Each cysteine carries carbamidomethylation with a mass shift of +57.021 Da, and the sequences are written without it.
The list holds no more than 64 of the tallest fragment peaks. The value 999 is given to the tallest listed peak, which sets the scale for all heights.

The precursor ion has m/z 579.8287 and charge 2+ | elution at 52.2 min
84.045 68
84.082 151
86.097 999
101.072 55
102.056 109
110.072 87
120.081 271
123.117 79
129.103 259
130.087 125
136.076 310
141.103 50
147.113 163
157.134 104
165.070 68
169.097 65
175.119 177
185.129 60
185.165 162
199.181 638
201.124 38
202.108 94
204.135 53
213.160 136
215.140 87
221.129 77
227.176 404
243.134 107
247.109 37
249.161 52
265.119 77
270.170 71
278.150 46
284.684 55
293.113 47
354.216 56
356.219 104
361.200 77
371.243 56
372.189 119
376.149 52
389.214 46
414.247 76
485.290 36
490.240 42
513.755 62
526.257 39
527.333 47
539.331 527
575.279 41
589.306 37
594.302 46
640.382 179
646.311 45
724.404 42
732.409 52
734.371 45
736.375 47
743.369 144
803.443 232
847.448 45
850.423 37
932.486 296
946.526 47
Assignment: LLEYTPAPVR [very high]
Modified residues: none
Formula: C54H87N13O15
Calculated monoisotopic mass: 1157.6445 Da
Intensity explained: 58%
Cleavages seen: 6 of 9
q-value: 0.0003
Protein: Similar to Uncharacterized protein conserved in bacteria with a cystatin-like fold (Esi_0027_0139, D7FUG3)
Neutral mass: 1157.643 Da
Marked peaks:
84.045 E-H2O immonium
86.097 L/I immonium
102.056 E immonium
136.076 Y immonium
141.103 int. PA-CO
169.097 int. PA
175.119 y1
199.181 a2
215.140 int. LE-CO
227.176 b2
243.134 int. LE
247.109 int. YT-H2O
265.119 int. YT
270.170 y5 2+
293.113 int. EY
354.216 y3-NH3
356.219 b3
371.243 y3
539.331 y5
640.382 y6
803.443 y7
932.486 y8

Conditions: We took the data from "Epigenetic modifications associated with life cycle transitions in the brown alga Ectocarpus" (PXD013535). The sample was sourced from Ectocarpus siliculosus. Sample conditions: strain: Ec32; material: histones from isolated nuclei; extract: acid-extracted histones, SDS-PAGE gel band, protease digest. Protease for the digest: trypsin. Instrument and fragmentation method: Q Exactive HF-X, HCD.